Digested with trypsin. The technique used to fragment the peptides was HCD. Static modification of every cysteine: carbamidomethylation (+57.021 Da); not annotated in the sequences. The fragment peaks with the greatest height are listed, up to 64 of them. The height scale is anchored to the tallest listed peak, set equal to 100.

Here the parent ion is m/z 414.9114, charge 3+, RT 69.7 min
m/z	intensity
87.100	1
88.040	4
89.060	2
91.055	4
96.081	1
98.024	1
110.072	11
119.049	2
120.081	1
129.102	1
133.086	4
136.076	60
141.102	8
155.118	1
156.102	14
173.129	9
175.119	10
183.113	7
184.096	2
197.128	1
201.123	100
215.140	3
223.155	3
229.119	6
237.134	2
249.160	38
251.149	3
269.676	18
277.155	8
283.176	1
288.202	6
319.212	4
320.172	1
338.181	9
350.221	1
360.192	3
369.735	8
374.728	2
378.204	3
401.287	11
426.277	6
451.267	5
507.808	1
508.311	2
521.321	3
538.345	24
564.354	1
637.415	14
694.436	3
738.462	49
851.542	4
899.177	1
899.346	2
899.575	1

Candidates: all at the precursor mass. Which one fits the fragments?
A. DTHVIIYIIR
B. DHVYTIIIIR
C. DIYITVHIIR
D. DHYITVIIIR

Final answer: C, DIYITVHIIR. In terms of matched b and y ions, the counts are 4 for A, 4 for B, 14 for C and 4 for D.

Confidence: confident
Annotated peaks: 175.119 y1, 288.202 y2, 401.287 y3, 538.345 y4, 269.676 y4(2+), 637.415 y5, 319.212 y5(2+), 738.462 y6, 369.735 y6(2+), 851.542 y7, 426.277 y7(2+), 507.808 y8(2+), 564.354 y9(2+), 229.119 b2, 521.321 y4-NH3, 88.040 a1, 201.123 a2, 197.128 int. IT-H2O, 215.140 int. IT, 223.155 int. HI-CO, 237.134 int. VH, 249.160 int. IY-CO, 251.149 int. HI, 277.155 int. IY, 320.172 int. TVH-H2O, 338.181 int. TVH, 350.221 int. VHI, 360.192 int. YIT-H2O, 378.204 int. YIT, 451.267 int. ITVH, 110.072 imm. H, 136.076 imm. Y, 508.311 y8(2+) M+1